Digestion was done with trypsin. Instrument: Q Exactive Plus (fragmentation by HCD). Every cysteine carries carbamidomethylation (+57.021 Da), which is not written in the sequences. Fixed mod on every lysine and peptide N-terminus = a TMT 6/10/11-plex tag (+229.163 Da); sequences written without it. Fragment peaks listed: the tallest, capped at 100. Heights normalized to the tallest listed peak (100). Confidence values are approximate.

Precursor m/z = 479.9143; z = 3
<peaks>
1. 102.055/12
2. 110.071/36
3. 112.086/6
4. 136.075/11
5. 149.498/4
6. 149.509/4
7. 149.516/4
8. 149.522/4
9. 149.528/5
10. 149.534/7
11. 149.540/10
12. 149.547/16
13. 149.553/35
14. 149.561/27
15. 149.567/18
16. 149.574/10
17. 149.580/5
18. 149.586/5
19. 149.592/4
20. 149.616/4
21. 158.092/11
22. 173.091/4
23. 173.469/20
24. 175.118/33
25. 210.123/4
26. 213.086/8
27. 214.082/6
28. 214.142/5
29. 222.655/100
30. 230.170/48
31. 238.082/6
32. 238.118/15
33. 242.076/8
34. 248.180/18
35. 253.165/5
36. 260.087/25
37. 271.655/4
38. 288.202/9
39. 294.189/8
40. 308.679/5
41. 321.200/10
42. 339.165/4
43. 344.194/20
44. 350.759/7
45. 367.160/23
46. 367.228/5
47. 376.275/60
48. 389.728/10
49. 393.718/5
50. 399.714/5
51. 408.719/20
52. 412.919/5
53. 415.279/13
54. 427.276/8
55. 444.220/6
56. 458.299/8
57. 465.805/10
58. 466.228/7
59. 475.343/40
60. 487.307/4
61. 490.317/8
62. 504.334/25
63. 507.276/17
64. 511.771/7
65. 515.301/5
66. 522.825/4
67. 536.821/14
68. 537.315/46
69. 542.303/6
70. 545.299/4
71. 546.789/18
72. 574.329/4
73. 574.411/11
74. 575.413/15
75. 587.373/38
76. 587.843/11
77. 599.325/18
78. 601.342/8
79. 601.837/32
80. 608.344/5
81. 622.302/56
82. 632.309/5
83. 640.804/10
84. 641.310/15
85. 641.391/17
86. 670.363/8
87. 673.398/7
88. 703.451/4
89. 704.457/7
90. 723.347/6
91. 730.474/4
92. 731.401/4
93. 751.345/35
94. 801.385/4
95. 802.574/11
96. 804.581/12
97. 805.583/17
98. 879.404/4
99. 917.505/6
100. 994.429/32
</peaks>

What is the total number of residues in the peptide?
A total of 10 residues.

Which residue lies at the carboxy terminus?
Arginine, symbol R.

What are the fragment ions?
102.055 = immonium E | 112.086 = immonium R-NH3 | 136.075 = immonium Y | 158.092 = y(1)-NH3 | 175.118 = y(1) | 214.142 = y(3)-NH3++ | 222.655 = y(3)++ | 230.170 = tag ion | 271.655 = y(4)-NH3++ | 308.679 = y(5)++ | 344.194 = y(6)++ | 399.714 = y(7)-H2O++ | 408.719 = y(7)++ | 427.276 = y(3)-NH3 | 466.228 = y(8)++ | 507.276 = b(2) | 542.303 = y(4)-NH3 | 599.325 = y(5)-NH3 | 622.302 = b(3) | 632.309 = b(9)++ | 670.363 = y(6)-NH3 | 723.347 = a(4) | 751.345 = b(4) | 879.404 = b(6) | 994.429 = b(7)

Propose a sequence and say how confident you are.
  NYDEAGDIRR, high

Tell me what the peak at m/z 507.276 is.
m/z 507.276 is due to b(2), that is, the first 2 residues (NY), charge 1+.

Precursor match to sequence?
Using the theoretical m/z of 479.9143, one obtains an error of 0.0 ppm.